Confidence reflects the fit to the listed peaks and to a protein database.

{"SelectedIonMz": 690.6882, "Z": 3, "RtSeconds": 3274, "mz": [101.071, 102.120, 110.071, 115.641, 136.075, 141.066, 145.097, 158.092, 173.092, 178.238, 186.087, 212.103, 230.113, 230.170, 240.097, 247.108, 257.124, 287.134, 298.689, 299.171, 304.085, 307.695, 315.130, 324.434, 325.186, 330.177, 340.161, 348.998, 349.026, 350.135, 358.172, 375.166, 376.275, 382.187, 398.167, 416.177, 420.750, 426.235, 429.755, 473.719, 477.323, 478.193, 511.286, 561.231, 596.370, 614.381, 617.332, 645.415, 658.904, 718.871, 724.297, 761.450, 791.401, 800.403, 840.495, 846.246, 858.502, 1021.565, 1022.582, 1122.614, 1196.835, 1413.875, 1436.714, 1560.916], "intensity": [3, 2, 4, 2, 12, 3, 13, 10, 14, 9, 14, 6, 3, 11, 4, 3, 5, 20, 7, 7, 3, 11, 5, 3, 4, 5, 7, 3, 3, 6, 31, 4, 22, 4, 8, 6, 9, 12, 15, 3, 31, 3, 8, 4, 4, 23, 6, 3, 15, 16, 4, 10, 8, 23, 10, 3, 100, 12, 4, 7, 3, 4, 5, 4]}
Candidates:
  TANAIYGEQTYPFHTK[TMT6plex]: 99%
Molecular formula: C92[13C]4H141N22[15N]O28
Precursor error: +0.3 ppm
Explained intensity: 82%
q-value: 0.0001
From protein: Serpin B10 (SERPINB10, A0ABI7X796)
Species: Felis catus
Neutral mass: 2069.043 Da
Fragment assignments: 376.275 is y1, 477.323 is y2, 614.381 is y3, 307.695 is y3 2+, 761.450 is y4, 858.502 is y5, 429.755 is y5 2+, 1021.565 is y6, 511.286 is y6 2+, 1122.614 is y7, 718.871 is y10 2+, 800.403 is y11 2+, 173.092 is b2, 287.134 is b3, 358.172 is b4, 596.370 is y3-H2O, 298.689 is y3-H2O 2+, 840.495 is y5-H2O, 420.750 is y5-H2O 2+, 617.332 is y8-NH3 2+, 791.401 is y11-H2O 2+, 340.161 is b4-H2O, 145.097 is a2, 330.177 is a4, 158.092 is int(AN-CO), 186.087 is int(AN), 212.103 is int(QT-H2O), 230.113 is int(QT), 257.124 is int(ANA), 299.171 is int(NAI), 315.130 is int(GEQ), 350.135 is int(YGE), 382.187 is int(PFH), 416.177 is int(GEQT), 478.193 is int(YGEQ), 101.071 is immonium Q, 110.071 is immonium H, 136.075 is immonium Y, 230.170 is intact tag

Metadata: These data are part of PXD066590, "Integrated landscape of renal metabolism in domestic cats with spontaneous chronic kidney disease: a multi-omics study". Organism: Felis catus. The sample: material: kidney medulla. The sample was digested using trypsin. Instrument of acquisition: Orbitrap Fusion Lumos.